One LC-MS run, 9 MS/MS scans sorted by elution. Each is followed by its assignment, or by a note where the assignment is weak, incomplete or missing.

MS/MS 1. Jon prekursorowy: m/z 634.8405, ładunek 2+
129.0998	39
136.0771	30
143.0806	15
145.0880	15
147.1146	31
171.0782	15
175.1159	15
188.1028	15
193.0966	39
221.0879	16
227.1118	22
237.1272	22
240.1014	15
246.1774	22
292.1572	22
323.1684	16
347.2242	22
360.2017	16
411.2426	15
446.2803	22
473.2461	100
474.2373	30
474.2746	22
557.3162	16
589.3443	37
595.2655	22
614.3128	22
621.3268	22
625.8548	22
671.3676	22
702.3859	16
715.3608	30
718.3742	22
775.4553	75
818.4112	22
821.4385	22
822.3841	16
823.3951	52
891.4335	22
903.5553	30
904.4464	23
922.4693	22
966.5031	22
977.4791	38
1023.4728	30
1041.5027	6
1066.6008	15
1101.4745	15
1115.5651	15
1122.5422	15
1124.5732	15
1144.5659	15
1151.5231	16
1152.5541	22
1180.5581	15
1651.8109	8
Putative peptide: SDYKTEVVTVK
Reliability: 0.99
Peaks accounted for: 775.4553: y7, 823.3951: b7, 147.1146: y1, 903.5553: y8, 136.0771: imm(Y), 904.4464: b8-H2O, 922.4693: b8, 246.1774: y2, 347.2242: y3, 595.2655: b5, 1066.6008: y9

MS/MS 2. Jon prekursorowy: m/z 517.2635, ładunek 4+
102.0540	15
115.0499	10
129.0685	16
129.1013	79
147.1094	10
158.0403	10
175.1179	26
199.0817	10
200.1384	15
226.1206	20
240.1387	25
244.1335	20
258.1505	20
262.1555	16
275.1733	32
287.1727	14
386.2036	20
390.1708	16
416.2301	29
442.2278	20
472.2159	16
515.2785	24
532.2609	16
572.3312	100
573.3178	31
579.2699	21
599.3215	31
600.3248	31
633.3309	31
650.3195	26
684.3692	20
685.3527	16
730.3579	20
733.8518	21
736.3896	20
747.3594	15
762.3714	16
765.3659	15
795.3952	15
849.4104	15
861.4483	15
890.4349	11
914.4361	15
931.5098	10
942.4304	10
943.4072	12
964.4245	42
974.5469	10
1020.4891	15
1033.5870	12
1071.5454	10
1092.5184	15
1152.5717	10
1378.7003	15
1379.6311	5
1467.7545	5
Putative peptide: GAQDKVVYLKDSETQEQK
Reliability: 0.90
Peaks accounted for: 964.4245: y8, 275.1733: y2, 600.3248: b11-H2O++, 633.3309: y5, 599.3215: b6, 258.1505: y2-NH3, 386.2036: y3-H2O, 129.0685: b2, 762.3714: y6, 849.4104: y7, 861.4483: b8, 1092.5184: y9, 974.5469: b9, 1467.7545: y12

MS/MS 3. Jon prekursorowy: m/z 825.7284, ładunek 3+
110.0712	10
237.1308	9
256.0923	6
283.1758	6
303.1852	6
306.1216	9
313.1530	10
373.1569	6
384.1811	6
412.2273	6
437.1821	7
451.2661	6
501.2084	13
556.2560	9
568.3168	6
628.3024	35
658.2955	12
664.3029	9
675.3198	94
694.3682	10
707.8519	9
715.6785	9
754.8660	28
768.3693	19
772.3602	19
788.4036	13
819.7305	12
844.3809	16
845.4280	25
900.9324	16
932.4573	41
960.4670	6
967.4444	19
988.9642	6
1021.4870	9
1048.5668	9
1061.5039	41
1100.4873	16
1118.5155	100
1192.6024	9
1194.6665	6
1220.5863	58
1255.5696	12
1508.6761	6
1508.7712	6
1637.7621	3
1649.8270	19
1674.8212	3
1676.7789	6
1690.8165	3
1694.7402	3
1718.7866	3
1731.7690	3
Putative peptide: GDTGPAGPKGEPGVHGESGIPGAM[Oxidation]GAR
Reliability: 0.90
Peaks accounted for: 1118.5155: y12, 675.3198: y7, 1220.5863: b14, 932.4573: y10, 1061.5039: y11, 628.3024: y13++, 754.8660: y16++, 845.4280: y9, 967.4444: b11, 772.3602: b17++, 900.9324: b20++, 844.3809: b19++, 501.2084: int(PGAM[Oxidation]GA), 788.4036: y8, 658.2955: y7-NH3, 819.7305: prec-H2O+++, 1255.5696: y13, 110.0712: imm(H), 256.0923: b3-H2O, 283.1758: int(GPK), 451.2661: int(PAGPK), 960.4670: y20++, 1676.7789: y18-H2O, 1637.7621: y17

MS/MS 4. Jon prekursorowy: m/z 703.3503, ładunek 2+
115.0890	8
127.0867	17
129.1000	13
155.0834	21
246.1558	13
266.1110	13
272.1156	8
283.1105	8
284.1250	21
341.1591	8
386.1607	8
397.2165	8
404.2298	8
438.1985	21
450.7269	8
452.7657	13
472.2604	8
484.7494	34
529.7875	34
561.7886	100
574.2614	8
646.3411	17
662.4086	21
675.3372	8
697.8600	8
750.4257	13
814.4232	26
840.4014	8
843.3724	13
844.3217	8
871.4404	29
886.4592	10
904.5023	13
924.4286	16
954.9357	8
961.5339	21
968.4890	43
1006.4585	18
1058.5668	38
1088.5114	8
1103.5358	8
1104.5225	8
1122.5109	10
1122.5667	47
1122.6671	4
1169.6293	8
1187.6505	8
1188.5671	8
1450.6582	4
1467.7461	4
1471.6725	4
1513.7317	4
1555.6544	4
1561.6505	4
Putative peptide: GPEPGPGPAGLM[Oxidation]GPR
Reliability: 0.90
Peaks accounted for: 561.7886: y12++, 1122.5667: y12, 968.4890: y10, 1058.5668: y12-CH4SO, 529.7875: y12-CH4SO++, 484.7494: y10++, 871.4404: y9, 814.4232: y8, 155.0834: b2, 284.1250: b3, 438.1985: b5, 646.3411: y6, 127.0867: a2, 266.1110: b3-H2O, 750.4257: y8-CH4SO, 904.5023: y10-CH4SO, 574.2614: b7-H2O

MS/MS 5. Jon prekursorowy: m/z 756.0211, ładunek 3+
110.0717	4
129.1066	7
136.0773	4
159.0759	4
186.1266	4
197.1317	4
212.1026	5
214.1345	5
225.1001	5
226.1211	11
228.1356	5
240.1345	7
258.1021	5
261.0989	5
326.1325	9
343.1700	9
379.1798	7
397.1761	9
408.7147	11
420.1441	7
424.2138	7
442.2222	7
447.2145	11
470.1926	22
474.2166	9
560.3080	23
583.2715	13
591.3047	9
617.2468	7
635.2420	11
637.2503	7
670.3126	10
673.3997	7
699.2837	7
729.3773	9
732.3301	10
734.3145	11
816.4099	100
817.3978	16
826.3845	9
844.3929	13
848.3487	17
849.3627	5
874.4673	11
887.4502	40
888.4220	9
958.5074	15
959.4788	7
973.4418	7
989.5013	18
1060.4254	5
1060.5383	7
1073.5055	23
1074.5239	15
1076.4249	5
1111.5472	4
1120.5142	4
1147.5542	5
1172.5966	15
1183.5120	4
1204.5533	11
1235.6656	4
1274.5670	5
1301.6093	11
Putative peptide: ATHSVGGFSMSGSADNSIIGNEK
Reliability: 0.90
Peaks accounted for: 560.3080: y5, 989.5013: y9, 844.3929: b9, 447.2145: y4, 874.4673: y8, 397.1761: b4, 826.3845: b9-H2O, 673.3997: y6, 379.1798: b8++, 1060.5383: y10, 1147.5542: y11, 1274.5670: y13-NH3, 110.0717: imm(H)

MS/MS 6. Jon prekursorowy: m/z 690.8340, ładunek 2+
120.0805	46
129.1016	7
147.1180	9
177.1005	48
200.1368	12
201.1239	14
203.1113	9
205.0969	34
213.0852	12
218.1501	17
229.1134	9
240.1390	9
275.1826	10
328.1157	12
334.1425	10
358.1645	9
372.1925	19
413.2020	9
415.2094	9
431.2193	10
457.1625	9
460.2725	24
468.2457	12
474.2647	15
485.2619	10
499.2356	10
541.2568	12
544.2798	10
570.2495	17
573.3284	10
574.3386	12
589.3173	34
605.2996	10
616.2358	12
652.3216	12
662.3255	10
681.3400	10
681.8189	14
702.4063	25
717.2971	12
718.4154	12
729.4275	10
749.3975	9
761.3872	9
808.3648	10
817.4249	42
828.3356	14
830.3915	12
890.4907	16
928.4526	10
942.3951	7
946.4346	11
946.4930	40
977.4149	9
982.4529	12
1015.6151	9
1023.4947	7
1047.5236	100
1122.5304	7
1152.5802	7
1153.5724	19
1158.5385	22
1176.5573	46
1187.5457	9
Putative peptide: GFETEDIEEIAK
Reliability: 0.99
Peaks accounted for: 1047.5236: y9, 177.1005: a2, 120.0805: imm(F), 1176.5573: y10, 817.4249: y7, 205.0969: b2, 589.3173: y5, 702.4063: y6, 460.2725: y4, 1158.5385: y10-H2O, 218.1501: y2, 201.1239: y2-NH3, 681.8189: prec-H2O++, 334.1425: b3, 485.2619: int(IEEI), 928.4526: y8-H2O, 662.3255: y11++, 129.1016: y1-H2O

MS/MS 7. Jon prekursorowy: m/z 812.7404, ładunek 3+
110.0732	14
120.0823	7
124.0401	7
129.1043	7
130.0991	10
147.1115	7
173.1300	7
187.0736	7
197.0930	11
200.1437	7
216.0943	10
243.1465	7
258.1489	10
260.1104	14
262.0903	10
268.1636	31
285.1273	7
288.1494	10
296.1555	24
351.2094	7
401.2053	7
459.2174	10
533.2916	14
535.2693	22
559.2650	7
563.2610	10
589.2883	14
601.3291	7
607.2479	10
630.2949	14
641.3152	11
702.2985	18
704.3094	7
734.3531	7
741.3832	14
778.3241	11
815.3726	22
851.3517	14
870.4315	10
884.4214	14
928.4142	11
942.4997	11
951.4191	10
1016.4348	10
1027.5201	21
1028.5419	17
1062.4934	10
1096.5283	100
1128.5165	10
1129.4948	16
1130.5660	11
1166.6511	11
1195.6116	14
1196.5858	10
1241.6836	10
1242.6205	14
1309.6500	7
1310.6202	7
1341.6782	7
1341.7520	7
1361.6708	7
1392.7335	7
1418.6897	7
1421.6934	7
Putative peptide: [Acetyl]-ATVSSNEFHLIVPEEAHSAEVK
Reliability: 0.90
Peaks accounted for: 1096.5283: y10, 296.1555: b3-H2O, 110.0732: imm(H), 533.2916: y5, 589.2883: y11-H2O++, 741.3832: y7, 1195.6116: y11, 197.0930: b2-H2O, 258.1489: y5-H2O++, 870.4315: y8, 1128.5165: b10, 401.2053: b4, 120.0823: imm(F), 147.1115: y1

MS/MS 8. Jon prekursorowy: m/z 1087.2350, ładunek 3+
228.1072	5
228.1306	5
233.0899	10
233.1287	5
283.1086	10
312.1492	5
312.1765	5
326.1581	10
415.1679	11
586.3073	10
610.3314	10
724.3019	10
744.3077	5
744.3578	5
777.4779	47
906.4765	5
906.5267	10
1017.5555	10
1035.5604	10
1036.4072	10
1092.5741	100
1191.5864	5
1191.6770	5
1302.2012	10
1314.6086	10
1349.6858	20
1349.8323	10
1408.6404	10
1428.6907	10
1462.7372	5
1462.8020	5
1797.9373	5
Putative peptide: VITVEDHYKEGGLGEAVLSAVGEEPGIVVHR
Reliability: 0.60
Peaks accounted for: 1092.5741: y10, 777.4779: y7, 906.5267: y8, 1017.5555: y9-H2O, 1035.5604: y9, 1302.2012: y25++, 1797.9373: b17, 312.1765: y2, 1462.8020: y14

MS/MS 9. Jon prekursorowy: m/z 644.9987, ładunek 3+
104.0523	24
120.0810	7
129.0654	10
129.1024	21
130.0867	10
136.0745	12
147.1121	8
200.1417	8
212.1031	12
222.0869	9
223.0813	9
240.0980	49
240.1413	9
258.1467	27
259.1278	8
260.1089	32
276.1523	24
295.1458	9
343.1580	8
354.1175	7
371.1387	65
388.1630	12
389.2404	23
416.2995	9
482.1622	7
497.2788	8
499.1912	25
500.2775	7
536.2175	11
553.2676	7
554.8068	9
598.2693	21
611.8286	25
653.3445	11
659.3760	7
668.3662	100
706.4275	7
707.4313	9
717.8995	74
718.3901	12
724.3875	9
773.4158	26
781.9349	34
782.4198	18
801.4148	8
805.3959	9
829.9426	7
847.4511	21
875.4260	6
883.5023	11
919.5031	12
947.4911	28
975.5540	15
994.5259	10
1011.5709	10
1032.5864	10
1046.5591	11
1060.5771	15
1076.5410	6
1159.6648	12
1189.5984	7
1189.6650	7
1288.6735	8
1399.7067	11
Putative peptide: [Gln->pyro-Glu]-QQMQVLNDRLATYLEK
Reliability: 0.99
Peaks accounted for: 668.3662: y11++, 717.8995: y12++, 371.1387: b3, 240.0980: b2, 781.9349: y13++, 260.1089: int(QM), 258.1467: y2-H2O, 773.4158: y13-NH3++, 499.1912: b4, 611.8286: y10++, 276.1523: y2, 104.0523: imm(M), 389.2404: y3, 129.1024: y1-H2O, 598.2693: b5, 847.4511: y14++, 975.5540: y8-H2O, 212.1031: a2, 136.0745: imm(Y), 388.1630: int(QMQ), 653.3445: y5, 130.0867: y1-NH3, 724.3875: y6, 222.0869: b2-H2O, 554.8068: y9++, 259.1278: y2-NH3, 147.1121: y1, 354.1175: b3-NH3, 482.1622: b4-NH3

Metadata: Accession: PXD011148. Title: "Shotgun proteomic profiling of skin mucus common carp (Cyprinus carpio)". The sample was sourced from Cyprinus carpio. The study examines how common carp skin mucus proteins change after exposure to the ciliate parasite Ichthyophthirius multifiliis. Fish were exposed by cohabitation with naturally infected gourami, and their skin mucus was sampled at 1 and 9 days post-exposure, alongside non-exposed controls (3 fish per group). Mucus solubilized in urea/thiourea/CHAPS lysis buffer, sonicated; 1D SDS-PAGE, silver staining, in-gel trypsin digestion; nano-LC on a 25 cm PepMap C18 column, TripleTOF 5600+ with IDA library runs and SWATH quantification. Protease for the digest: trypsin. The data come from TripleTOF 5600.